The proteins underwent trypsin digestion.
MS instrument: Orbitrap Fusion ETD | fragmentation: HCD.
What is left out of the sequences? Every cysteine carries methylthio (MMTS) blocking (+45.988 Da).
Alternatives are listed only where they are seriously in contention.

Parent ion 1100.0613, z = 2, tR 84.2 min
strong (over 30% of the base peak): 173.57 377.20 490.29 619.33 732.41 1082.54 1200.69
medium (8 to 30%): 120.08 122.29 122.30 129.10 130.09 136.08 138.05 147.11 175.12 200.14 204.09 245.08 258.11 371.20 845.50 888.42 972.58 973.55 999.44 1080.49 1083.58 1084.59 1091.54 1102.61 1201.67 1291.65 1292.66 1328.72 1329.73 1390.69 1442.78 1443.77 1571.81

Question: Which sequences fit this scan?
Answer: AALDEQENQVQQLIELTEK
Probability: 0.99
Close rivals: -

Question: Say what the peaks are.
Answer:
619.33 → y5
377.20 → y3
732.41 → y6
1200.69 → y10
490.29 → y4
845.50 → y7
1442.78 → y12
1084.59 → y9-NH3
129.10 → y1-H2O
147.11 → y1
973.55 → y8
1571.81 → y13
1091.54 → precursor-NH3 2+
258.11 → internal-EQ
999.44 → b9
371.20 → b4
1329.73 → y11 iso1
1080.49 → b10-H2O
130.09 → y1-NH3
1328.72 → y11
245.08 → internal-DE

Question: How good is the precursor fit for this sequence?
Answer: Calculated m/z: 1100.0606; error: +0.6 ppm.

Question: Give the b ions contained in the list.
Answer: b4 and b9.

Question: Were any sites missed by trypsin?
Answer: There are none.